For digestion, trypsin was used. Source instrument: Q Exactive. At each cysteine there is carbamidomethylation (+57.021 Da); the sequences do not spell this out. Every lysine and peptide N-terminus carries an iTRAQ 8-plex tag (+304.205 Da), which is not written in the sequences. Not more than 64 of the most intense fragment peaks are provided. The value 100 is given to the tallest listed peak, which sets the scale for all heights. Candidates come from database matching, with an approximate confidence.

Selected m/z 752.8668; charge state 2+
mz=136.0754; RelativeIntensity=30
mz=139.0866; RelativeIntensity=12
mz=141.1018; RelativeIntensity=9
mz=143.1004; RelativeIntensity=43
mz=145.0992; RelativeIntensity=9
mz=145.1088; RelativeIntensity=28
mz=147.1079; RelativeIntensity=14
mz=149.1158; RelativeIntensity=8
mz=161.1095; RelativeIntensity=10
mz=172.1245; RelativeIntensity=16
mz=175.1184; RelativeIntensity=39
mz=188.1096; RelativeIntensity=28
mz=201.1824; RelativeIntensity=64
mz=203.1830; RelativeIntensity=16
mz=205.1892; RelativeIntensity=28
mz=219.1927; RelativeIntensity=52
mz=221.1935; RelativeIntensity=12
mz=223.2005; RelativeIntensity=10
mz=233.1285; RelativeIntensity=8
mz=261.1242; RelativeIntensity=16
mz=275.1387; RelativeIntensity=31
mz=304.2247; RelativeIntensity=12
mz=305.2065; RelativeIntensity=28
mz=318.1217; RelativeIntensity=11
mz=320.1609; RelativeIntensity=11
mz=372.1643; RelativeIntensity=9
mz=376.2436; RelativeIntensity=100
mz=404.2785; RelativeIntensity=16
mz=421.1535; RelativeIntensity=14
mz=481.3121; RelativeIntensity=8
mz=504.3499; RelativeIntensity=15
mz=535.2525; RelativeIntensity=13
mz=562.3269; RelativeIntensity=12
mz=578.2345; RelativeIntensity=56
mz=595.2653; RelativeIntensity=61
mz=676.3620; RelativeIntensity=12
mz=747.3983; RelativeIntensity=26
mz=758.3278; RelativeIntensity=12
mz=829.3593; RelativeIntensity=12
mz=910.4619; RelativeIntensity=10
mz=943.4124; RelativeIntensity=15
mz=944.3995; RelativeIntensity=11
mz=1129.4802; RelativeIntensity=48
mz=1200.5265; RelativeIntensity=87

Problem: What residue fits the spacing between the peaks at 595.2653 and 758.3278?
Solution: gap=163.0625; residue=tyrosine (Y); residue mass=163.0633

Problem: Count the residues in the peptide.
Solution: The peptide is 9 residues long.

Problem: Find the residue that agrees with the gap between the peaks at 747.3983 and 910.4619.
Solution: A difference of 163.0636 is observed; it matches tyrosine (Y), residue mass 163.0633.

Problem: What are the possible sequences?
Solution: AWNAYPYCR
Confidence: firm

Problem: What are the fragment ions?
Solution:
imm. Y	136.0754
y1	175.1184
y2-NH3	318.1217
internal WNA	372.1643
b1	376.2436
internal PYC	421.1535
b2	562.3269
y4-NH3	578.2345
y4	595.2653
b3	676.3620
b4	747.3983
y5	758.3278
y6	829.3593
b5	910.4619
y7	943.4124
y8	1129.4802

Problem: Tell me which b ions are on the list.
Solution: b1, b2, b3, b4 and b5.